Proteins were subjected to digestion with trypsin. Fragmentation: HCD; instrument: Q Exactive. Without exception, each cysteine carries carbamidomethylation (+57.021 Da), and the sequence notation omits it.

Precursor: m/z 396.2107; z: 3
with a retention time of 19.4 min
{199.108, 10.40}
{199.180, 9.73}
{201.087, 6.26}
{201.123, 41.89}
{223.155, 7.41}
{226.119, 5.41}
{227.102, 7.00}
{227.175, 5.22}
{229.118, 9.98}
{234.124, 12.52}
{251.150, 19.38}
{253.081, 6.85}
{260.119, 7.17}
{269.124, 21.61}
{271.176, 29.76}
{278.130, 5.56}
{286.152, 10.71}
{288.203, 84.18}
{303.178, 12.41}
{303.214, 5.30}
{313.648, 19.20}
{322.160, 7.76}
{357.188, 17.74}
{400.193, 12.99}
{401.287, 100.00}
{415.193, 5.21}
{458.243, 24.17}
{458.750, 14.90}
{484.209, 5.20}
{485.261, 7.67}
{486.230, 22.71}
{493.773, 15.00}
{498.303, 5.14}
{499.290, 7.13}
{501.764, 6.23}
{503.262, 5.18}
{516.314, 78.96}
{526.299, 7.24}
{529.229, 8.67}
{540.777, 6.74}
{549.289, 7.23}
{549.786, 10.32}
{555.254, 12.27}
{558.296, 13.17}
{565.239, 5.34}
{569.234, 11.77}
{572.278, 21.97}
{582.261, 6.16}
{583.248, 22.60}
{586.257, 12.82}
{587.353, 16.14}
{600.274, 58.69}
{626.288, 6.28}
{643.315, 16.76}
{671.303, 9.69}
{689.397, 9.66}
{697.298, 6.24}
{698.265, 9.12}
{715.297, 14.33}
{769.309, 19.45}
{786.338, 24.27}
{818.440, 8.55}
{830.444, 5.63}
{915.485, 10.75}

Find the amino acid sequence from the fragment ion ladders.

Precursor (3+) at m/z 396.2107: neutral mass 1185.610 Da.

y ions read from the C-terminal end; the starting point is water plus a proton (19.018):
y2 288.203: +269.185 = a mass that would fit L/I + R
y3 401.287: +113.084 = L/I
y4 516.314: +115.027 = D
y5 587.353: +71.039 = A
y7 830.444: +243.091 = a mass that would fit D + Q, or E + N, or G + W
Spacing between the final y ion and MH+: 356.17 = an open gap

The b series is read from the N-terminus and starts from a proton (1.007):
b2 201.087: +200.080 = a mass that would fit A + E
b3 357.188: +156.101 = R
b4 486.230: +129.042 = E
b5 600.274: +114.044 = N
b? 786.338: +186.064 = a mass that would fit W, or A + D, or E + G
What remains between the final b ion and the whole peptide (MH+, less water)? 382.27 = an open gap

These singly charged ions give only part of the sequence: [200.080]RENADL[269.185]. L is written for L/I.

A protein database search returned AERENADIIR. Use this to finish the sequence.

200.080 Da is AE, whose residues add up to 200.080.
269.185 Da is IR, whose residues add up to 269.185.
Its calculated mass is 1185.610 Da, and the precursor gives 1185.610.

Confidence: 99%
Annotated peaks: 199.180 -> internal-II-CO, 201.087 -> b2, 201.123 -> internal-DI-CO, 227.175 -> internal-II, 229.118 -> internal-DI, 271.176 -> y2-NH3, 286.152 -> internal-ER, 288.203 -> y2, 357.188 -> b3, 400.193 -> internal-REN, 401.287 -> y3, 415.193 -> internal-ERE, 485.261 -> y8-NH3++, 486.230 -> b4, 493.773 -> y8++, 498.303 -> y4-H2O, 499.290 -> y4-NH3, 516.314 -> y4, 549.289 -> y9-H2O++, 549.786 -> y9-NH3++, 558.296 -> y9++, 572.278 -> a5, 582.261 -> b5-H2O, 583.248 -> b5-NH3, 587.353 -> y5, 600.274 -> b5, 769.309 -> b7-NH3, 786.338 -> b7, 830.444 -> y7